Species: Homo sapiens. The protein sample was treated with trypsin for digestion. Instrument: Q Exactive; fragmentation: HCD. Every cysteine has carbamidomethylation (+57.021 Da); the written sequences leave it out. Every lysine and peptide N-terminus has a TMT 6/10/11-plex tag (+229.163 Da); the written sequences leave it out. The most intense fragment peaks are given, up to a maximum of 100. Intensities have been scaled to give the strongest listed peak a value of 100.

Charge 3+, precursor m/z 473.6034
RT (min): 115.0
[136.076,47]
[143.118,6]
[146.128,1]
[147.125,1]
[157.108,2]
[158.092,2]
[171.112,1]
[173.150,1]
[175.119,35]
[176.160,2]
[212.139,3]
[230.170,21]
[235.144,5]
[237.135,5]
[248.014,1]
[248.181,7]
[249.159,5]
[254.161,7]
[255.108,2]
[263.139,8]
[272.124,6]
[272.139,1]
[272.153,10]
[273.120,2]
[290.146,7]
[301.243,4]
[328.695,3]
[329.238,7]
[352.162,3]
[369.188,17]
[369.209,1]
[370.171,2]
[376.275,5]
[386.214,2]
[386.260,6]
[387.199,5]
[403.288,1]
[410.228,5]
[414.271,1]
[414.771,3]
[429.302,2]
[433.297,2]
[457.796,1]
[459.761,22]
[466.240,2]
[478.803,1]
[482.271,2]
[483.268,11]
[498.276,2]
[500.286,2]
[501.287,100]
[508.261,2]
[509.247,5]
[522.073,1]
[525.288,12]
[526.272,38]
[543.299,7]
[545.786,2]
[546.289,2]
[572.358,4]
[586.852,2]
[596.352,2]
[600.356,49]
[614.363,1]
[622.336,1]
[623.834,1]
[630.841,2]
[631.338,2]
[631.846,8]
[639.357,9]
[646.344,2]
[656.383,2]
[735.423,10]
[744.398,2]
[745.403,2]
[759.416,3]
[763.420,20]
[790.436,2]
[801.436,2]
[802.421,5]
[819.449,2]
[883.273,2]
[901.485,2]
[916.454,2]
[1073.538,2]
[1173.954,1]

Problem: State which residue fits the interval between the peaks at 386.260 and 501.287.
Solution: A residue mass of 115.027, that of aspartate (D), matches the observed gap of 115.027.

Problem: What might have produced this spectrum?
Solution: VGDVYIPRDR 0.99

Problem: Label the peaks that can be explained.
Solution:
136.076  immonium Y
157.108  y1-H2O
158.092  y1-NH3
175.119  y1
230.170  cleaved tag
235.144  VY-CO internal
254.161  PR internal
263.139  VY internal
272.124  GDV internal
272.139  y2-H2O
272.153  y4++
273.120  y2-NH3
290.146  y2
301.243  a1
328.695  y5++
329.238  b1
369.188  PRD internal
386.260  b2
410.228  y6++
459.761  y7++
482.271  IPRD internal
501.287  b3
525.288  y4-H2O
526.272  y4-NH3
543.299  y4
545.786  y9++
546.289  y9++ isotope
572.358  a4
600.356  b4
639.357  y5-NH3
656.383  y5
735.423  a5
745.403  b5-H2O
763.420  b5
801.436  y6-H2O
802.421  y6-NH3
819.449  y6
901.485  y7-NH3
1073.538  y9-NH3

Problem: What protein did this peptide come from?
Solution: Serine/arginine-rich splicing factor 2 (SRSF2, Q01130), residues 40 to 49.